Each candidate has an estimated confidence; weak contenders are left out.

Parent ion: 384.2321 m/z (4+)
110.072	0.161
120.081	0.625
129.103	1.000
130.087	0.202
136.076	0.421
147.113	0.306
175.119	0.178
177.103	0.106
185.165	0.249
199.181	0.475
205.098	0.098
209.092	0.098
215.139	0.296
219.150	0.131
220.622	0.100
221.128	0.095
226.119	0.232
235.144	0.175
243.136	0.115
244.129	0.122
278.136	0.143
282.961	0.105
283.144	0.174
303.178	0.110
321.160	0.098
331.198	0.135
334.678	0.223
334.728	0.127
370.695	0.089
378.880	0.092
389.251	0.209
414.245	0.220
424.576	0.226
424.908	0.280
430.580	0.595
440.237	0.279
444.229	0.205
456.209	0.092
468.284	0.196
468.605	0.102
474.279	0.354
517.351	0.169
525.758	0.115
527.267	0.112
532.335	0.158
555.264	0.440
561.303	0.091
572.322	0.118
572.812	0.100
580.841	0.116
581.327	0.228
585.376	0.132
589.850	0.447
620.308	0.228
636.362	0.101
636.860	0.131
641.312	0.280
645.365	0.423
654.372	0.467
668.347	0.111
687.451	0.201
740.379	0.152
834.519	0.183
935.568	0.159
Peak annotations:
Imm-F 120.081
y1-H2O+ 129.103
y1-NH3+ 130.087
y1+ 147.113
a2+ 199.181
y3+ 389.251
b8-NH3++ 444.229
y8++ 468.284
y12+++ 474.279
y4+ 517.351
y9++ 532.335
y10-H2O++ 580.841
b5-H2O+ 581.327
y10++ 589.850
y11-H2O++ 645.365
y11++ 654.372
y6+ 687.451
y7+ 834.519
y8+ 935.568
Candidates, best first:
1. IIEDKTFGLKNKK: secure, 99%
Chemical formula: C70H120N18O20 | Mass error: +4.3 ppm | Matched intensity: 44% | Order not shown by the fragments: G8-L9, N11-K12

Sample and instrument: The sample analysed here came from Homo sapiens. The proteins underwent trypsin digestion. Fragmentation by HCD.